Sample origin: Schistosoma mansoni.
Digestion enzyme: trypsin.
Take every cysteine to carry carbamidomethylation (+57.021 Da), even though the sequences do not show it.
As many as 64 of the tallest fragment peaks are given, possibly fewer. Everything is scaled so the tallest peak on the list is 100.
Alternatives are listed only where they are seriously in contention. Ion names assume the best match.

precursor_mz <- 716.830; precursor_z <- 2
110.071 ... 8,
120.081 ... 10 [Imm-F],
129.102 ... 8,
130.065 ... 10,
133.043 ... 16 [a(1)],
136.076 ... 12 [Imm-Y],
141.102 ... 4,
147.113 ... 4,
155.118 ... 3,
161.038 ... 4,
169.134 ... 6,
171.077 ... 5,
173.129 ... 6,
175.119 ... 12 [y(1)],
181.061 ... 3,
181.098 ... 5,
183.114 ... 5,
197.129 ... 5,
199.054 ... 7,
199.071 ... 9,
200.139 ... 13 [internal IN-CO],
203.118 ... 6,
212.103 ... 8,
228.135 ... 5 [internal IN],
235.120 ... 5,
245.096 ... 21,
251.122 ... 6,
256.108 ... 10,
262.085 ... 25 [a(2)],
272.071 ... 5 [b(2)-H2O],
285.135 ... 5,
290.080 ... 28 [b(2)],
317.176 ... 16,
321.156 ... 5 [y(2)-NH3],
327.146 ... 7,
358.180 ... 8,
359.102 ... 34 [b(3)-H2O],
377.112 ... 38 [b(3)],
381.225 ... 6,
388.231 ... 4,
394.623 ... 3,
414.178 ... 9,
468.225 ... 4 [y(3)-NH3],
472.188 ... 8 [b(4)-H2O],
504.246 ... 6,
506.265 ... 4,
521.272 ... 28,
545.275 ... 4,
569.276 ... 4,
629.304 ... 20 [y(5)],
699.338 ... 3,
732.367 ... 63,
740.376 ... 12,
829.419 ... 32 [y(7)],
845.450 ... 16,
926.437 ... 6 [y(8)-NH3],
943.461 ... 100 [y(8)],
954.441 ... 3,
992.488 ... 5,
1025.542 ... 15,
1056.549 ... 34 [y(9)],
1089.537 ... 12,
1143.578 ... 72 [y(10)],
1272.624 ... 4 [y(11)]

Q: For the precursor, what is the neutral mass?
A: The neutral mass is 1431.645 Da, from (m/z − 1.00728) × 2.

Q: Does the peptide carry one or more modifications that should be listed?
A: None.

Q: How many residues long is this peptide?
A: 12 residues long.

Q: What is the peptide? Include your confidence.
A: CESINISGSFYR 0.99
Another precursor seems to contribute: WSAPM[+15.9949]IPNPNYK, charge 2, m/z 717.35; its peaks: 147.113 y(1); 521.272 y(4); 732.367 y(6); 845.450 y(7); 992.488 y(8); 1089.537 y(9)